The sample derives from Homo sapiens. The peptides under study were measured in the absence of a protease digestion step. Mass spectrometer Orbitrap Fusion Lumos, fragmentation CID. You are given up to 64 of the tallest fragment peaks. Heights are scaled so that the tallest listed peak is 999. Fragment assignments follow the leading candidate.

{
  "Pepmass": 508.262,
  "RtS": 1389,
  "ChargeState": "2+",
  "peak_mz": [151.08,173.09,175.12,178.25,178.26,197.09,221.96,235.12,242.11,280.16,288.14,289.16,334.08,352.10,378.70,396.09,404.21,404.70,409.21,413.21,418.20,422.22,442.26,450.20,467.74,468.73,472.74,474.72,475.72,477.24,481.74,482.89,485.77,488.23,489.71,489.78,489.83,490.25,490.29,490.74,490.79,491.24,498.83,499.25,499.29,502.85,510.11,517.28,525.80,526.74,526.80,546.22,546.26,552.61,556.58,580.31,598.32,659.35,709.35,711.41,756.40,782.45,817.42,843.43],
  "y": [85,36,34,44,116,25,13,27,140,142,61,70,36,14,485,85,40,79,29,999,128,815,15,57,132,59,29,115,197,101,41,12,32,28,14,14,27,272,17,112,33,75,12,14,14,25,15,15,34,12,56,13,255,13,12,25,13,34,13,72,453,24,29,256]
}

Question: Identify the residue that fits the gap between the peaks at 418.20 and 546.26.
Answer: With a residue mass of 128.06, glutamine (Q) matches the gap of 128.06.

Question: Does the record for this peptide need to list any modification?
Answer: The answer is no.

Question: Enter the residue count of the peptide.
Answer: It has 9 residues.

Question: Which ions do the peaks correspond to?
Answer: y1+ = 175.12; y2+ = 289.16; y3+ = 418.20; y4+ = 546.26; y5+ = 659.35; y6+ = 756.40; y6++ = 378.70; y7+ = 843.43; y7++ = 422.22; y8++ = 472.74; b2+ = 173.09; b6+ = 598.32; y7-H2O++ = 413.21; b3-H2O+ = 242.11; b6-H2O+ = 580.31; b7-H2O+ = 709.35; precursor-H2O++ = 499.25

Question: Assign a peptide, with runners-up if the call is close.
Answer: ATSPLQENR (99%)

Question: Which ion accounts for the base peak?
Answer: m/z 413.21 is due to y7-H2O++, that is, the last 7 residues (SPLQENR), charge 2+ after loss of water.

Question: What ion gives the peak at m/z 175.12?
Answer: That's y1+ at m/z 175.12, in other words the last residue (R), charge 1+.

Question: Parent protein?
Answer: Importin subunit alpha-1 (KPNA2, P52292), residues 60 to 68.